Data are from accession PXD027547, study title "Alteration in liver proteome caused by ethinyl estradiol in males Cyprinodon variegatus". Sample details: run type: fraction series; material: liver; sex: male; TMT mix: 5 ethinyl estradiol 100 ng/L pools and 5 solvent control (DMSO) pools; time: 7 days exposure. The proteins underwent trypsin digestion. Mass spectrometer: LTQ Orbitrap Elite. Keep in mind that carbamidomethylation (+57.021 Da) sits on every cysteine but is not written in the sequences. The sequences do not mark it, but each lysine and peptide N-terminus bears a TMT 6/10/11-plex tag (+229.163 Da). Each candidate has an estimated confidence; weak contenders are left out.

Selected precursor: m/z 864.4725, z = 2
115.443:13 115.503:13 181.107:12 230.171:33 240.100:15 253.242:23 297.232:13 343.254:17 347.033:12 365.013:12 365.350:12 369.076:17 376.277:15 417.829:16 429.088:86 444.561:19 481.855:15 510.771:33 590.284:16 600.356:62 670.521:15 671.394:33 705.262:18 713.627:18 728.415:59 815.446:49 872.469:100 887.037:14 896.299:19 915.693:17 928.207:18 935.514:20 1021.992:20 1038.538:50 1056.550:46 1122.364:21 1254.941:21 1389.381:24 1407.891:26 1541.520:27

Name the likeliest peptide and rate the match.
- LQEAGSGPSLEQIAV, probability 99%

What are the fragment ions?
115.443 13 ?
115.503 13 ?
181.107 12 ?
230.171 33 whole tag
240.100 15 ?
253.242 23 ?
297.232 13 ?
343.254 17 b1+
347.033 12 ?
365.013 12 ?
365.350 12 ?
369.076 17 ?
376.277 15 ?
417.829 16 ?
429.088 86 ?
444.561 19 ?
481.855 15 ?
510.771 33 ?
590.284 16 ?
600.356 62 b3+
670.521 15 ?
671.394 33 b4+
705.262 18 ?
713.627 18 ?
728.415 59 b5+
815.446 49 b6+
872.469 100 b7+
887.037 14 ?
896.299 19 ?
915.693 17 ?
928.207 18 ?
935.514 20 ?
1021.992 20 ?
1038.538 50 b9-H2O+
1056.550 46 b9+
1122.364 21 ?
1254.941 21 ?
1389.381 24 ?
1407.891 26 ?
1541.520 27 ?

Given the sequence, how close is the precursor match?
The error is 0.0 ppm relative to the theoretical m/z of 864.4725.

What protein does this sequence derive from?
Coagulation factor VIIi (A0A3Q2CDE2), residues 438 to 452.

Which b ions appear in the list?
b1, b3, b4, b5, b6, b7 and b9.